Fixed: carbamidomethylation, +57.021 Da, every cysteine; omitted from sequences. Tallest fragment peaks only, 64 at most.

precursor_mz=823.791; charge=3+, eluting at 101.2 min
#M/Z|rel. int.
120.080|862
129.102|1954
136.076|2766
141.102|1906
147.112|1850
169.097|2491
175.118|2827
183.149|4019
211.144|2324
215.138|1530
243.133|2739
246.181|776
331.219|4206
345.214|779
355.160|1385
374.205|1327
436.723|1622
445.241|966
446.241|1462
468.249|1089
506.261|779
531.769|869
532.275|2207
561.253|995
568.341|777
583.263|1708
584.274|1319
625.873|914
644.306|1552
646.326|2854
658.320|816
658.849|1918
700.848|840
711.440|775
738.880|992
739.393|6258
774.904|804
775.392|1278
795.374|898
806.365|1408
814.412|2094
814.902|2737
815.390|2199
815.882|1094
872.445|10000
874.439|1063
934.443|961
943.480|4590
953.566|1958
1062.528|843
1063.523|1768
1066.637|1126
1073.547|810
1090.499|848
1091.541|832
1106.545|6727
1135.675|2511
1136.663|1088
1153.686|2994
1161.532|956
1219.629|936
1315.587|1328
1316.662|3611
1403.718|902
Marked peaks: 129.102 -> y1-H2O, 136.076 -> imm. Y, 141.102 -> internal PA-CO, 147.112 -> y1, 169.097 -> internal PA, 183.149 -> internal PI-CO, 211.144 -> internal PI, 215.138 -> a2, 243.133 -> b2, 345.214 -> y3, 374.205 -> internal PIY, 436.723 -> y9++, 445.241 -> internal PIYA, 568.341 -> b11-H2O++, 625.873 -> b12++, 658.849 -> y13++, 775.392 -> y8, 872.445 -> y9, 943.480 -> y10, 953.566 -> b9, 1066.637 -> b10, 1106.545 -> y11, 1135.675 -> b11-H2O, 1136.663 -> b11-NH3, 1153.686 -> b11, 1219.629 -> y12, 1316.662 -> y13, 1403.718 -> y14
Peptide: LELSKPATLLSPIYAPSNAASPTK (0.90)
Modifications: none
Chemical formula: C112H185N27O35
Bonds covered: 11 of 23
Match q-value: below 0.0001
Source protein: Polysaccharide chain length determinant N-terminal domain-containing protein (RL0810A, Q7WYS1)
Location: 215-238
Species: Rhizobium johnstonii
Measured neutral mass: 2468.351 Da
Order not shown by the fragments: L1-E2, L3-L9, S17-S21, P22-T23

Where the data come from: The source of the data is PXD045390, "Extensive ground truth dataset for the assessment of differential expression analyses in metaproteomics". Peptides were produced with trypsin as the protease. The instrument in this experiment was Orbitrap Exploris 480; ions were fragmented by HCD.